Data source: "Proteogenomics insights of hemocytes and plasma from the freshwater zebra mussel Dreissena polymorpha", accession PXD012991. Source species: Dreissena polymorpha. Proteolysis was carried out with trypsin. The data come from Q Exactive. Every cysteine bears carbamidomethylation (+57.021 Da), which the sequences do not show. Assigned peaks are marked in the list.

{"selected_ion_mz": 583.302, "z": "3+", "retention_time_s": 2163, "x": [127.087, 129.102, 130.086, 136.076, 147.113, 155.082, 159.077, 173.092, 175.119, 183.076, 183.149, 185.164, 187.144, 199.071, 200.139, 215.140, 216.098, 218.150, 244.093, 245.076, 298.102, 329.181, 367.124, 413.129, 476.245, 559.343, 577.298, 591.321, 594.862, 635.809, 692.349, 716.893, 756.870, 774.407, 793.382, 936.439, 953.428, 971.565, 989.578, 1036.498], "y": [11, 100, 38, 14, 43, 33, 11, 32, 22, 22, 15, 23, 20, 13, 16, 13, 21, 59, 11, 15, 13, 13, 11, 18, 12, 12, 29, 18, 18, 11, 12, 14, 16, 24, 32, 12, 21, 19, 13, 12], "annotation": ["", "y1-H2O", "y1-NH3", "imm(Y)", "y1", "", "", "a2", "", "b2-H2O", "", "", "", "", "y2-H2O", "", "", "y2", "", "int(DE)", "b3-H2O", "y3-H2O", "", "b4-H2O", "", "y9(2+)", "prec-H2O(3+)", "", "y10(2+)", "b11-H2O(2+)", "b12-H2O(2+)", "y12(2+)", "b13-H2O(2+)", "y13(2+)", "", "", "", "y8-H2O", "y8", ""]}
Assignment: EADDEAKYRPLIEAK, 0.99
PTMs: none
Calculated monoisotopic mass: 1746.8788 Da
Matched intensity: 64%
Backbone bonds with an ion: 7 of 14
From protein: ATP synthase subunit d, mitochondrial (DPMN_025155, A0A9D4LQS5)
Residues: 190-204
Species: Dreissena polymorpha
Neutral mass: 1746.884 Da
Order taken from the database: E1-A2, D4-E5, Y8-E13